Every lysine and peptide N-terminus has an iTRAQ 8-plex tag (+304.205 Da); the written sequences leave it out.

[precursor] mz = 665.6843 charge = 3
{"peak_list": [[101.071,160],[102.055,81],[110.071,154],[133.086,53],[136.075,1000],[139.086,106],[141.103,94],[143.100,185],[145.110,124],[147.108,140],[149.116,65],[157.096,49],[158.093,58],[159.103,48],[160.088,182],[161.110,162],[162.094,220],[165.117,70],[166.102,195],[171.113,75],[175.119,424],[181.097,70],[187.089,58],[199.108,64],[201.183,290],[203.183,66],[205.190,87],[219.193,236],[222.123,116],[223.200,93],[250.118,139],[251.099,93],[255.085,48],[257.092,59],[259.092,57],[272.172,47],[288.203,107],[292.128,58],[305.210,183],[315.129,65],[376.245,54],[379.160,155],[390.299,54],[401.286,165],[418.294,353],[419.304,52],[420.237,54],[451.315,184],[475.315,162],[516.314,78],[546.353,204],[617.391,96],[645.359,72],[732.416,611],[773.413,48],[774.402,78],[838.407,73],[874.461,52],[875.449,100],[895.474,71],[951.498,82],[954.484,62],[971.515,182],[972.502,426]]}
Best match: IGAADYQPTEQ[Deamidated]DILR - 0.85; IGAADYQPTEQDILR at M+1 - 0.10
Molecular formula: C80[13C]7H139N22[15N]O30
Monoisotopic mass: 1994.0263 Da
Precursor mass error: +2.4 ppm
Cleavages seen: 14 of 14
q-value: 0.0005
Neutral mass: 1994.031 Da
Order not shown by the fragments: none
Identified fragments (best match):
175.119 → y1
288.203 → y2
401.286 → y3
516.314 → y4
645.359 → y5
774.402 → y6
875.449 → y7
972.502 → y8
418.294 → b1
475.315 → b2
546.353 → b3
617.391 → b4
732.416 → b5
895.474 → b6
158.093 → y1-NH3
954.484 → y8-H2O
390.299 → a1
171.113 → int PT-CO
181.097 → int PT-H2O
199.108 → int PT
259.092 → int EQ[Deamidated]
292.128 → int YQ
315.129 → int GAAD
101.071 → immonium Q
102.055 → immonium E
136.075 → immonium Y
305.210 → intact tag

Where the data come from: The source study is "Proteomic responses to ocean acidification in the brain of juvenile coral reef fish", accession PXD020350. The sample was obtained from Acanthochromis polyacanthus. Sample details: material: whole brain; time: juvenile, 5 weeks old; extract: protein, tryptic peptides, SCX fractionated; mixed channels: control and elevated CO2 (short-term, long-term, inter-generational) for sensitive and tolerant parental phenotypes. Protein digestion was performed with trypsin. Instrument: Q Exactive HF.